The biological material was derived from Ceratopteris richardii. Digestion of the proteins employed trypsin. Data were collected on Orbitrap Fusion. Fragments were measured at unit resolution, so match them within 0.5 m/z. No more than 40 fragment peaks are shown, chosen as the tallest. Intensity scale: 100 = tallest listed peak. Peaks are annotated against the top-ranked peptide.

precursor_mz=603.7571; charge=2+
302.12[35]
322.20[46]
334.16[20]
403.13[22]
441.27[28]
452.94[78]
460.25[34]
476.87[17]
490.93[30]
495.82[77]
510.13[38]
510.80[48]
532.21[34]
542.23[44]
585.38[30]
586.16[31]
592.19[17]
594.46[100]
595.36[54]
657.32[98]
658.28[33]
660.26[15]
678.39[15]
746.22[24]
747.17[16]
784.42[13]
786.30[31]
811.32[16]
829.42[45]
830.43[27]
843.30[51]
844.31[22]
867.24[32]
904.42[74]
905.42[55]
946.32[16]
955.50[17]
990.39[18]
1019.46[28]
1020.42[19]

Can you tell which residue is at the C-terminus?
Arginine, written R.

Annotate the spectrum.
322.20 y2
403.13 b4-H2O
495.82 y8^2+
532.21 b5-H2O
542.23 y4
594.46 precursor-H2O^2+
657.32 y5
658.28 y5 M+1
786.30 y6
843.30 y7
844.31 y7 M+1
867.24 b8-H2O
990.39 y8

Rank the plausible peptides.
ESFGEDGYFR (secure)

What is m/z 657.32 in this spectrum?
m/z: 657.32 | Ion: y5 | Description: the last 5 residues (DGYFR), charge 1+

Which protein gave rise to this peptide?
Malonate--CoA ligase (KP509_31G052400, A0A8T2R074), residues 428 to 437.

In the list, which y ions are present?
y2, y4, y5, y6, y7 and y8.

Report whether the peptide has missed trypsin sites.
No site was missed.